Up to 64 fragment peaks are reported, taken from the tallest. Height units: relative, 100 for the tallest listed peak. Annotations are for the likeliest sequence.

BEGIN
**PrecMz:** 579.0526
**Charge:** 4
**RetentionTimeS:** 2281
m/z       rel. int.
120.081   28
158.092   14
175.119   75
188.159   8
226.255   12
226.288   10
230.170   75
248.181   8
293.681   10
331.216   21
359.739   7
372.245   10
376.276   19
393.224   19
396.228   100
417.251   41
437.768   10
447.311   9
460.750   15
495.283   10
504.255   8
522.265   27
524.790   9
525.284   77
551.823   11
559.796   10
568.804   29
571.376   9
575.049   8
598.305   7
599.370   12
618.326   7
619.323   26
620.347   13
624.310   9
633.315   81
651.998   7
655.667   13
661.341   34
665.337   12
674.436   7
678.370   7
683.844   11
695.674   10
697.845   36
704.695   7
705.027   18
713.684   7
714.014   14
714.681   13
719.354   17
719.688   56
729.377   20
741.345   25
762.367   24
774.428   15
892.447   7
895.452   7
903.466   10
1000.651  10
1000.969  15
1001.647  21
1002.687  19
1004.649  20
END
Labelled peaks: 175.12 is y1, 437.77 is y5++, 495.28 is y6++, 551.82 is y7++, 620.35 is y8++, 331.22 is b1, 729.38 is b4, 713.68 is b14+++, 158.09 is y1-NH3, 230.17 is cleaved tag, 714.01 is b14+++ M+1
ID: [+229.1629]-TPWDETDHIDK[+229.1629]INDR, 90%
Chemical formula: C95[13C]8H159N25[15N]2O33
Calculated monoisotopic mass: 2312.1803 Da
Intensity explained: 21%
Backbone bonds with an ion: 7 of 14
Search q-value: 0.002
Protein: Rho GTPase-activating protein 5 (ARHGAP5, Q13017)
Residues: 384-398
Taxon: Homo sapiens
Order taken from the database: P2-D4, E5-D7, K11-D14

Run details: Species of origin: Homo sapiens. The sample: strain: SaOS-2; material: osteosarcoma cells; tmt mix: MST4 overexpression and empty vector control, three replicates each. Protease for the digest: trypsin. Fragmentation was carried out by HCD, with Orbitrap Fusion as the instrument.